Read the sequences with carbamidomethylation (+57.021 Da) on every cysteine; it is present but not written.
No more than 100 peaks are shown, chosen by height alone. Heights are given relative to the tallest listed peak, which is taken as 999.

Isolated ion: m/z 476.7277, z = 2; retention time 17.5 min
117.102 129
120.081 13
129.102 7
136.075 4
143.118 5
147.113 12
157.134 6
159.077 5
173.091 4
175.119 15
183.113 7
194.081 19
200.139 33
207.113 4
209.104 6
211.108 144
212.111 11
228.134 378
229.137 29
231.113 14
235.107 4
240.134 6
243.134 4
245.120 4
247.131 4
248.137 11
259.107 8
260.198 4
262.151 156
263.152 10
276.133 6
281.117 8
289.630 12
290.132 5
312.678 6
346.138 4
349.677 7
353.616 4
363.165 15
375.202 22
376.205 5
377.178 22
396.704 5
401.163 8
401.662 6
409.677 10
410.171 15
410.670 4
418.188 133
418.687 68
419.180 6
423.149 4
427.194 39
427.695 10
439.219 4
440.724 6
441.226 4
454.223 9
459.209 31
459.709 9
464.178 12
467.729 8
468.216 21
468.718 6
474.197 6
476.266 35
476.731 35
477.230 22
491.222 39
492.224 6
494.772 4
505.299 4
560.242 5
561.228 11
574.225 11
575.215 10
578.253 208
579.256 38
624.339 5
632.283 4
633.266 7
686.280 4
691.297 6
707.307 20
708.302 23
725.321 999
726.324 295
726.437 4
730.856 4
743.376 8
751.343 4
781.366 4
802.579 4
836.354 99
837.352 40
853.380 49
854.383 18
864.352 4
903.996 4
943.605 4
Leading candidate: VQFSNDSR
Posterior probability: 99%
Mods: none
Elemental formula: C39H61N13O15
Error: -0.2 ppm
Explained intensity: 85%
Cleavages seen: 7 of 7
Measured neutral mass: 951.441 Da
Stretches of unproven order: none
Assigned peaks:
120.081: immonium F
175.119: y1
200.139: a2
207.113: int(FS-CO)
211.108: b2-NH3
212.111: b2-NH3 isotope
228.134: b2
229.137: b2 isotope
235.107: int(FS)
262.151: y2
263.152: y2 isotope
276.133: int(QF)
281.117: y5-NH3^2+
289.630: y5^2+
290.132: y5^2+ isotope
363.165: y6^2+
375.202: b3
376.205: b3 isotope
377.178: y3
418.188: y7-H2O^2+
418.687: y7-H2O^2+ isotope
427.194: y7^2+
427.695: y7^2+ isotope
464.178: int(FSND)
468.216: p-NH3^2+
468.718: p-NH3^2+ isotope
474.197: y4-NH3
476.731: p^2+
477.230: p^2+ isotope
491.222: y4
492.224: y4 isotope
560.242: y5-H2O
561.228: y5-NH3
578.253: y5
579.256: y5 isotope
707.307: y6-H2O
725.321: y6
726.324: y6 isotope
836.354: y7-NH3
837.352: y7-NH3 isotope
853.380: y7
854.383: y7 isotope

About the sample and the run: The sample: run type: standard. Frag. method: HCD. The sample consists of synthetic peptides.